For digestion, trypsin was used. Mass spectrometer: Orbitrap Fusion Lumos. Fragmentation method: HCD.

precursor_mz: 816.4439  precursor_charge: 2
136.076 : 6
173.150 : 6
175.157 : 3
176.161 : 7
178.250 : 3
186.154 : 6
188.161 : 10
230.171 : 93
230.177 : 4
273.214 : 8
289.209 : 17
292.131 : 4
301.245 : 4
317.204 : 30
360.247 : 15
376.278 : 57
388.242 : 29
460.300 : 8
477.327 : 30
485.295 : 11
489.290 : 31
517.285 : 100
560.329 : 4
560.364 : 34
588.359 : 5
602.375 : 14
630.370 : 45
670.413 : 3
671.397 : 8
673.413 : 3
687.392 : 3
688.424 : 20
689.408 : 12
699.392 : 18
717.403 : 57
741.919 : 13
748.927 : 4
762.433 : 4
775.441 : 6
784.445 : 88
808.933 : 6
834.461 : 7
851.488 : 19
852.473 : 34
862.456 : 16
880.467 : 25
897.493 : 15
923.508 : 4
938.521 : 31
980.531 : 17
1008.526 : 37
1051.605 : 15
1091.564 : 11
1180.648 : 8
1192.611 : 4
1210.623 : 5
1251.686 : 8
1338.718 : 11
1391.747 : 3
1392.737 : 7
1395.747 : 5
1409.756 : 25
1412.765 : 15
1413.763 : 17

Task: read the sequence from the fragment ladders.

Precursor m/z 816.4439 at 2+ works out to 1630.873 Da neutral mass.

Reading the b ions from the N-terminus, with a proton (1.007) as the start:
b1 317.204: +316.197 = S with the terminal +229.16
b2 388.242: +71.038 = A
b3 517.285: +129.043 = E
b4 630.370: +113.085 = L/I
b5 717.403: +87.033 = S
b6 880.467: +163.064 = Y
b7 1008.526: +128.059 = Q
The last b ion falls 605.34 short of MH+ minus water, which corresponds to an unassigned stretch

The steps fix [TMT6plex]-SAELSYQ[605.34 Da], where a mass stands for residues that they leave open. Read L as L or I.

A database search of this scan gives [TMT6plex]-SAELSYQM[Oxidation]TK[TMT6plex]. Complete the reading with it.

The gap of 605.34 is M[Oxidation]TK[TMT6plex], calculated 605.341.
The peptide's calculated mass is 1630.864 Da.

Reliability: 0.99
What each peak is:
y(1) 376.278
y(2) 477.327
b(1) 317.204
b(2) 388.242
b(3) 517.285
b(4) 630.370
b(5) 717.403
b(6) 880.467
b(7) 1008.526
y(2)-NH3 460.300
y(3)-CH4SO 560.364
y(4)-CH4SO 688.424
y(5)-CH4SO 851.488
y(6)-CH4SO 938.521
y(7)-CH4SO 1051.605
y(8)-CH4SO 1180.648
y(9)-CH4SO 1251.686
b(5)-H2O 699.392
b(6)-H2O 862.456
b(8)-CH4SO 1091.564
b(9)-CH4SO 1192.611
a(1) 289.209
a(2) 360.247
a(3) 489.290
a(4) 602.375
a(5) 689.408
a(6) 852.473
a(7) 980.531
parent-CH4SO++ 784.445
internal YQ 292.131
imm Y 136.076
whole tag 230.171